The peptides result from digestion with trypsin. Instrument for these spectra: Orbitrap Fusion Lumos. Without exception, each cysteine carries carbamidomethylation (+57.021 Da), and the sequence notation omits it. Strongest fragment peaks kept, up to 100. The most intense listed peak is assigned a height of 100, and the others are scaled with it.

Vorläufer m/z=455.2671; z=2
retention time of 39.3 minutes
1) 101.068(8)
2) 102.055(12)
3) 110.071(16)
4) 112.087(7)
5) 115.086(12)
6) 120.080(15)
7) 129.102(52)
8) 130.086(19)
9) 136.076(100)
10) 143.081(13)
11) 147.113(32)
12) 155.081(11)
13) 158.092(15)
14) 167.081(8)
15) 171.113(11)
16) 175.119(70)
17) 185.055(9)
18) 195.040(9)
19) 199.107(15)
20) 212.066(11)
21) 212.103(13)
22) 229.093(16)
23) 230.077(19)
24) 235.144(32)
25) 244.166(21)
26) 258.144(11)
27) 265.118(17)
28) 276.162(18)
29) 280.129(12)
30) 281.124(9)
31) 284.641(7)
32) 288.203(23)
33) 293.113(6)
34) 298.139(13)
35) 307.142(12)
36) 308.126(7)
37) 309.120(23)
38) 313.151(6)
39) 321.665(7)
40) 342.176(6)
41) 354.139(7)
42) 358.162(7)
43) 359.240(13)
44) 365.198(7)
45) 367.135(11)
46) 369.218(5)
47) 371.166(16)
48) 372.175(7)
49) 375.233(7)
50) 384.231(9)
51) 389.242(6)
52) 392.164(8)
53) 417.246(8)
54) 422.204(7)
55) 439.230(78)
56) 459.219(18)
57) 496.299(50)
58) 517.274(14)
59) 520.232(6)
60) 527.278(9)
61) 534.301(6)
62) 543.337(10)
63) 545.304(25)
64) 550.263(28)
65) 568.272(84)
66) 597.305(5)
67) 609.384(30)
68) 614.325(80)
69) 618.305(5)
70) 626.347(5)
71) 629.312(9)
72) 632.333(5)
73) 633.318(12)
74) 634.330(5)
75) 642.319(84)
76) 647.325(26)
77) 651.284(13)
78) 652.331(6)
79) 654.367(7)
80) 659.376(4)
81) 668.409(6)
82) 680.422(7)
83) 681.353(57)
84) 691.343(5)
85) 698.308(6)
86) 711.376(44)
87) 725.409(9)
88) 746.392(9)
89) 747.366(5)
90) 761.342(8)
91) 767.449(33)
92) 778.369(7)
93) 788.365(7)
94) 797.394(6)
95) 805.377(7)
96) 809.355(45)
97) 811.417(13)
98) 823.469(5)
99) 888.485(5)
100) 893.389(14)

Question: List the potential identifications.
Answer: AASALHALR (prob. 0.99)

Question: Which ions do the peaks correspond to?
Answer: 175.119 [y1] | 496.299 [y4] | 767.449 [y7] | 609.384 [y5] | 288.203 [y2] | 110.071 [imm. H] | 158.092 [y1-NH3] | 212.103 [b3-H2O] | 359.240 [y3] | 143.081 [b2] | 115.086 [a2] | 384.231 [y7 2+] | 112.087 [imm. R-NH3] | 680.422 [y6]

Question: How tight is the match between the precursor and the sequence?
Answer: Compared with the calculated m/z (455.2669), the error amounts to +0.5 ppm.

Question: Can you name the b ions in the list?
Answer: b2.